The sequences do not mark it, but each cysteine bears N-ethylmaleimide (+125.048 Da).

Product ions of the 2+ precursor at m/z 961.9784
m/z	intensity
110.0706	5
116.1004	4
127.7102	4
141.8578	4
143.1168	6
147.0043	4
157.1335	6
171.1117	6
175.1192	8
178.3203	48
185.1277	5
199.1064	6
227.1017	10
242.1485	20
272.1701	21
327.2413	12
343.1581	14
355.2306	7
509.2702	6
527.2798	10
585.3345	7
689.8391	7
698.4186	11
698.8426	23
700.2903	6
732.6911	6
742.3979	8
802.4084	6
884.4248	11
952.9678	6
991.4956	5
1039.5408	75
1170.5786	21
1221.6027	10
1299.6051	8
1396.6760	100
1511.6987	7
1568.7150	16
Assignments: 143.1168 is internal LG-CO, 157.1335 is a(2), 171.1117 is internal LG, 175.1192 is y(1), 185.1277 is b(2), 199.1064 is internal PE-CO, 227.1017 is internal PE, 242.1485 is b(3), 272.1701 is y(2), 343.1581 is internal GLGD, 355.2306 is b(4), 509.2702 is b(6)-H2O, 527.2798 is b(6), 585.3345 is y(5), 689.8391 is y(12)-H2O^2, 698.4186 is y(6), 698.8426 is y(12)^2, 884.4248 is b(9), 952.9678 is p-H2O^2, 1039.5408 is y(9), 1170.5786 is y(10), 1299.6051 is y(11), 1396.6760 is y(12), 1511.6987 is y(13), 1568.7150 is y(14)
First choice: ALGLGDPEMPEDLALEPR, very strong, 99%
Elemental formula: C83H135N21O29S | Error: -1.7 ppm | Explained intensity: 77% | Backbone bonds with an ion: 12 of 17 | Neutral mass: 1921.942 Da | Specificity: one end was not made by the enzyme | Residues the ladder does not order: A1-L2, P10-D12, A14-E16

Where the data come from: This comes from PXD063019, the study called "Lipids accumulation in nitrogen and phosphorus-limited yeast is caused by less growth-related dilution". Species listed for the study: Yarrowia lipolytica and Rhodotorula toruloides. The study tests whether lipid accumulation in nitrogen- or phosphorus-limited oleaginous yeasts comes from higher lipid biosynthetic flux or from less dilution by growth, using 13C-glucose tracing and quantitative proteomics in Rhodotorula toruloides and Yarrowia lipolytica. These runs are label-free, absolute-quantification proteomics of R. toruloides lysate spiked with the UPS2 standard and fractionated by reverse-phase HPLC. Experimental condition: strain: IFO0880; material: cells; method: label-free data-dependent acquisition, Orbitrap Fusion Lumos. Proteins were subjected to digestion with trypsin. MS2 fragmentation method: HCD.